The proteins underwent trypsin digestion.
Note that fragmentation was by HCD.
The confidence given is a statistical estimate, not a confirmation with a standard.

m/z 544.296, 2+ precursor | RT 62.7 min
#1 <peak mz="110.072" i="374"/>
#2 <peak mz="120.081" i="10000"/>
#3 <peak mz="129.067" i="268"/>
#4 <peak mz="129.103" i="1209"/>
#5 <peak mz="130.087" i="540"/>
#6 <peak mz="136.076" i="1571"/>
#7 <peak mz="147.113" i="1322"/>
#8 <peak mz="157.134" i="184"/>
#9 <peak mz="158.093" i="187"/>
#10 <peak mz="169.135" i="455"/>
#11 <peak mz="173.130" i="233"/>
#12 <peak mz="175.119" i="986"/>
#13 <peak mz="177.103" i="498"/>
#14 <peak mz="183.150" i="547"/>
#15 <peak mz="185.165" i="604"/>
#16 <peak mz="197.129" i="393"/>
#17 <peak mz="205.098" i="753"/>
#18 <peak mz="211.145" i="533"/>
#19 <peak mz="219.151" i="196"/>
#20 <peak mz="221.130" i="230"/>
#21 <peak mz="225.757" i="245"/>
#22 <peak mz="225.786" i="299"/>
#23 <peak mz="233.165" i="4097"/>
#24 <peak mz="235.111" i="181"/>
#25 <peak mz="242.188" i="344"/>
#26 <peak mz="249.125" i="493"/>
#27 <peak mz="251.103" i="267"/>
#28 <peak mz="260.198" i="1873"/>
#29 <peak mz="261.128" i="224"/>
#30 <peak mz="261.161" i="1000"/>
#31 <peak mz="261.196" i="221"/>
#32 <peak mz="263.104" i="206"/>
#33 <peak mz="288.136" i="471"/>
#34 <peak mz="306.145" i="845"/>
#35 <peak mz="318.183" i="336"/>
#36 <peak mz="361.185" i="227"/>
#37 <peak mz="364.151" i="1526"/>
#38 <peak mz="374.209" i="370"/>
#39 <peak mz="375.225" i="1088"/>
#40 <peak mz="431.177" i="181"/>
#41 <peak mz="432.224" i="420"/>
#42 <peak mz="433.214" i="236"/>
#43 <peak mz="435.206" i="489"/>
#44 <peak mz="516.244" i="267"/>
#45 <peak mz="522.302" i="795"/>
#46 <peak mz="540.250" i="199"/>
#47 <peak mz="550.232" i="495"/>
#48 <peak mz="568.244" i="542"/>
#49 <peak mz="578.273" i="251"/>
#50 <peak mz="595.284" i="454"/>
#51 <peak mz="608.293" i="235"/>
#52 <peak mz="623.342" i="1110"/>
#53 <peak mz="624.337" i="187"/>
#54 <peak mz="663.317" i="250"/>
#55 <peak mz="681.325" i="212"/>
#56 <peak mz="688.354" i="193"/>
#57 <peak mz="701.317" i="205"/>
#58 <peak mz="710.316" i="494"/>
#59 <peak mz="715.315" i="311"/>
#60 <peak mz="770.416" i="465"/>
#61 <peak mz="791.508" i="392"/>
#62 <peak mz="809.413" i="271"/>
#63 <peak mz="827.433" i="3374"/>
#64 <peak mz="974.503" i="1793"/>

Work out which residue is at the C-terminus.
Lysine [K].

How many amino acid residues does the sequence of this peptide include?
The peptide is 9 residues long.

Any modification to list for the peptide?
No reportable modification.

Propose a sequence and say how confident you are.
IFGFTFDLK
Confidence: 0.99

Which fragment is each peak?
120.081 [imm F], 129.103 [y1-H2O], 130.087 [y1-NH3], 147.113 [y1], 177.103 [int. FG-CO], 205.098 [int. FG], 221.130 [int. FT-CO], 233.165 [a2], 235.111 [int. FD-CO], 242.188 [y2-H2O], 249.125 [int. FT], 260.198 [y2], 261.161 [b2], 263.104 [int. FD], 288.136 [int. GFT-H2O], 306.145 [int. GFT], 318.183 [b3], 364.151 [int. TFD], 375.225 [y3], 623.342 [y5], 770.416 [y6], 827.433 [y7], 974.503 [y8]

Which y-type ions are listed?
y1, y2, y3, y5, y6, y7 and y8.

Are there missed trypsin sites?
Zero missed sites.

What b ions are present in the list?
b2 and b3.

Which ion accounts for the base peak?
m/z 120.081, ion imm F, the immonium ion of phenylalanine.